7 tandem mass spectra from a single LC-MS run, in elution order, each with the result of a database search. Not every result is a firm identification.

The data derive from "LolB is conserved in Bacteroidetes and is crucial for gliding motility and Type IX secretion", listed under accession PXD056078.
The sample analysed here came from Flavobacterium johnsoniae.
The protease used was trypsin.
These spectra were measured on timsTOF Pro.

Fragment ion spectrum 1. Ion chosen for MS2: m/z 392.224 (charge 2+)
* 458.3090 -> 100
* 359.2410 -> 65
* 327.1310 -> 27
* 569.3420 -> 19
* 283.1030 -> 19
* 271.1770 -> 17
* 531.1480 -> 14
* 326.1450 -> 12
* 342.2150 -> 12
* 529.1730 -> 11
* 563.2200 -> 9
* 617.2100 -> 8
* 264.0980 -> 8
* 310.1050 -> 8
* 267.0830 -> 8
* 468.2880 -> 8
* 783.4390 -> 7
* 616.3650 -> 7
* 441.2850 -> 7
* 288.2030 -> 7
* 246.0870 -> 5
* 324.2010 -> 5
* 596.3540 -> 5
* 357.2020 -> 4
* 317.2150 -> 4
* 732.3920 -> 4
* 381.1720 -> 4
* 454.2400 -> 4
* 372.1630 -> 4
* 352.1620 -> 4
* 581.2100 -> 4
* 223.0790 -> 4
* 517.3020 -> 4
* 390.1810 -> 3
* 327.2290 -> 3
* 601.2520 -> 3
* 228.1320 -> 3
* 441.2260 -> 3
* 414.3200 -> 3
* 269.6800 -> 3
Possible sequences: {"T[-18.0106]NQVALR": 0.75, "another sequence or form": 0.25}
Annotation: 228.1320 -> QV internal, 271.1770 -> y2-NH3, 288.2030 -> y2, 326.1450 -> b3, 342.2150 -> y3-NH3, 359.2410 -> y3, 441.2850 -> y4-NH3, 458.3090 -> y4, 569.3420 -> y5-NH3

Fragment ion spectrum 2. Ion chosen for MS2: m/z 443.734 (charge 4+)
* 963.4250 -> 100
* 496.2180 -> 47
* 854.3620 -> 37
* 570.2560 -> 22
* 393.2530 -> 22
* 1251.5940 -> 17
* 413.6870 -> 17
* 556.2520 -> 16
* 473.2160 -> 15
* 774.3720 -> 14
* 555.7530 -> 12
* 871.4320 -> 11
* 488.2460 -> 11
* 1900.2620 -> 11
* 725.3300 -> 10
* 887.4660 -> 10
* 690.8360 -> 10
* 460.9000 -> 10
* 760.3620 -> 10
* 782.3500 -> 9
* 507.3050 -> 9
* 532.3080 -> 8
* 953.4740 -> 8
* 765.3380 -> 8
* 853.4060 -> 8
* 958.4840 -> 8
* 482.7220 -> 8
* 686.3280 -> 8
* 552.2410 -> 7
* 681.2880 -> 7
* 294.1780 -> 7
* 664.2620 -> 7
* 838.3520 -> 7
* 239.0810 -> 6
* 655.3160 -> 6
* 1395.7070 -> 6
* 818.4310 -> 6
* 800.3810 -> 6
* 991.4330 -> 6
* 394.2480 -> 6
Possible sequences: {"QAEEE[-18.0106]REHFLKVFK": 0.10, "QAE[-18.0106]EEREHFLKVFK": 0.10, "QAEE[-18.0106]EREHFLKVFK": 0.10, "QAEEERE[-18.0106]HFLKVFK": 0.10, "another sequence or form": 0.60}
Annotation under the best match: 294.1780 -> y2, 393.2530 -> y3, 496.2180 -> b8++, 725.3300 -> b6, 854.3620 -> b7, 991.4330 -> b8, 1251.5940 -> b10

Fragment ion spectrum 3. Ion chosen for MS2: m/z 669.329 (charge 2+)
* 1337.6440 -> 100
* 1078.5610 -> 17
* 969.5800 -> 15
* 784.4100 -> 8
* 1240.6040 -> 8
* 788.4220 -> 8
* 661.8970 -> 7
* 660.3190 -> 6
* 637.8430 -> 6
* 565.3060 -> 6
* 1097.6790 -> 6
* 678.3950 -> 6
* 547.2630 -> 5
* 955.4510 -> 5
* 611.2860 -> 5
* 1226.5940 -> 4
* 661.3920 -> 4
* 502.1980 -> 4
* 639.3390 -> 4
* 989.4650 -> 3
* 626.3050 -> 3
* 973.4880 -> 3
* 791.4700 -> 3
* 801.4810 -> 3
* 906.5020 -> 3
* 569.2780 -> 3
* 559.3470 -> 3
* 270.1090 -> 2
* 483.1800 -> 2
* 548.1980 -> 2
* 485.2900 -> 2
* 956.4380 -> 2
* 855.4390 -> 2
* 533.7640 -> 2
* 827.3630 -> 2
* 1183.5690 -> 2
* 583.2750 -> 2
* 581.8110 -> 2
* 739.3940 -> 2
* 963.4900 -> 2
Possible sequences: {"PGDLSEKFDMAK": 0.90}
Annotation: 270.1090 -> b3, 583.2750 -> y10-H2O++, 611.2860 -> y5, 660.3190 -> prec-H2O++, 739.3940 -> y6, 955.4510 -> y8, 989.4650 -> b9, 1183.5690 -> y10, 1240.6040 -> y11, 1337.6440 -> prec

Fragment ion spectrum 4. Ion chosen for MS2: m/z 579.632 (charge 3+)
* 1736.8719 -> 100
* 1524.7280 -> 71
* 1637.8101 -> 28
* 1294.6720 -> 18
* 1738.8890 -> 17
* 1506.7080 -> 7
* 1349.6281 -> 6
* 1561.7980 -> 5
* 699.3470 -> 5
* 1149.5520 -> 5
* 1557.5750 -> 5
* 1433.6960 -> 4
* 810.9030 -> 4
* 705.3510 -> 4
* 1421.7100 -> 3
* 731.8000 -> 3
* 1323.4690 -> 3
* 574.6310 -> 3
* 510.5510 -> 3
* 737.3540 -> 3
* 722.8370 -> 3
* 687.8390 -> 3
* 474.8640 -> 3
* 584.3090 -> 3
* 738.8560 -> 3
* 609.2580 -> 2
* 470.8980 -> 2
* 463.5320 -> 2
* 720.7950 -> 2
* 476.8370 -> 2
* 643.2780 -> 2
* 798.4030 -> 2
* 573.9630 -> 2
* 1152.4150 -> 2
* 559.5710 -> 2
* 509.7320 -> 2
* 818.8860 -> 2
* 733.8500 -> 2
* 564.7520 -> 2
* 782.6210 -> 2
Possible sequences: none found

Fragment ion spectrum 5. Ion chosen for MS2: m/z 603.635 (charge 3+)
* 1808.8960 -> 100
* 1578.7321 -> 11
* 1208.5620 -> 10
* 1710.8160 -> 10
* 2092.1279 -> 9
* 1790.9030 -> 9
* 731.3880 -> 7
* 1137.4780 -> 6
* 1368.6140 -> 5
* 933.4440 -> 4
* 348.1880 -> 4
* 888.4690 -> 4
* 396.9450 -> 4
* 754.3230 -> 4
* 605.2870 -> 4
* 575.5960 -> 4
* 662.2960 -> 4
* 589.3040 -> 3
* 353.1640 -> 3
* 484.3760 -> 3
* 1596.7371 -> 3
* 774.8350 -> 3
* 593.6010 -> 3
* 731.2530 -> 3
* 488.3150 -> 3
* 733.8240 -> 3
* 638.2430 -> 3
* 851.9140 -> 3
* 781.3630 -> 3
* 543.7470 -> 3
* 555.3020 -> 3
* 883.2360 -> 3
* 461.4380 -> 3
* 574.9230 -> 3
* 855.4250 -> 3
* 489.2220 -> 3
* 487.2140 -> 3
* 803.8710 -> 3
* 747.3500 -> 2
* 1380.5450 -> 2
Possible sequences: {"VLIDEPDTESAISILR and a calcium ion in place of two protons (+37.947 Da), position not fixed by the fragments": 0.35, "another sequence or form": 0.65}
Annotation: 488.3150 -> y4, 733.8240 -> y13-NH3++, 855.4250 -> y15++, 1137.4780 -> b10, 1368.6140 -> y12, 1578.7321 -> y14-H2O, 1596.7371 -> y14, 1808.8960 -> prec

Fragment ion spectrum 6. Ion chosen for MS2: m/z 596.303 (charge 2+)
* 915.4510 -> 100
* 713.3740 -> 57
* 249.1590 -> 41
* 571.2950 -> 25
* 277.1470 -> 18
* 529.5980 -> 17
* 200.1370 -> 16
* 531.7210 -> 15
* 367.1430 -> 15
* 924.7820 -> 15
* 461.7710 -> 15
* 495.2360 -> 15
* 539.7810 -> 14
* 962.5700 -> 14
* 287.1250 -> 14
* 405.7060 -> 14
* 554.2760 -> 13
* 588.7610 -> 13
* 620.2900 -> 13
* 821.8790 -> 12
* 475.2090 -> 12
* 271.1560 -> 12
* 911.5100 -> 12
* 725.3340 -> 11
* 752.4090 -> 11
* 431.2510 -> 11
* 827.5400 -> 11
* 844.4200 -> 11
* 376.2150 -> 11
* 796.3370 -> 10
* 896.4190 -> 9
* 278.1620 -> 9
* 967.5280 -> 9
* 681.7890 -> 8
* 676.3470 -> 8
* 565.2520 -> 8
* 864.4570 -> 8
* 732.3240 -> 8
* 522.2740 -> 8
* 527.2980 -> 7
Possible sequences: {"YLAMAAWLD[-18.0106]R": 0.35, "another sequence or form": 0.65}
Annotation: 249.1590 -> a2, 554.2760 -> y4-NH3, 571.2950 -> y4, 713.3740 -> y6, 844.4200 -> y7, 915.4510 -> y8

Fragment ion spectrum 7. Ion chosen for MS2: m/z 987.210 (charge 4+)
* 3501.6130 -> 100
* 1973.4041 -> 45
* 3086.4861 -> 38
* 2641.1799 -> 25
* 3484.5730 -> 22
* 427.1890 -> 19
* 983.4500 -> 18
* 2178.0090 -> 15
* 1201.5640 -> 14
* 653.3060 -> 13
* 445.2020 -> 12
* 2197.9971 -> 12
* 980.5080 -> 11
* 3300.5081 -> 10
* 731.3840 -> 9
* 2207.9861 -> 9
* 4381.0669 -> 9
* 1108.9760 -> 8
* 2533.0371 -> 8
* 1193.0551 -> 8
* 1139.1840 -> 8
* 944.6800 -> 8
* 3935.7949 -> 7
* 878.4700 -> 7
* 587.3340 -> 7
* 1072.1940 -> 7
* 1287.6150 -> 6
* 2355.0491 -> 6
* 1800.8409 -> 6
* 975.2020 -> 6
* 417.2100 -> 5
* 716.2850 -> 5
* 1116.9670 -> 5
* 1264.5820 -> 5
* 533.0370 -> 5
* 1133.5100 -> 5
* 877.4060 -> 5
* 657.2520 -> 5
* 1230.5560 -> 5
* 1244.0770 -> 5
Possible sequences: {"GNSSVSNSQPLYVIDGIPMLNSGSGQPNDTFGSLAGGNR with a potassium ion in place of a proton (+37.956 Da); the site is not settled": 0.40, "another sequence or form": 0.60}
Annotation: 417.2100 -> a5, 427.1890 -> b5-H2O, 445.2020 -> b5, 587.3340 -> y6, 653.3060 -> y13++, 716.2850 -> b8-NH3, 731.3840 -> y8, 1287.6150 -> y13-H2O, 1800.8409 -> y35++, 1973.4041 -> prec++, 2207.9861 -> b21-NH3, 2641.1799 -> b26, 3300.5081 -> y32, 3484.5730 -> y34-NH3, 3501.6130 -> y34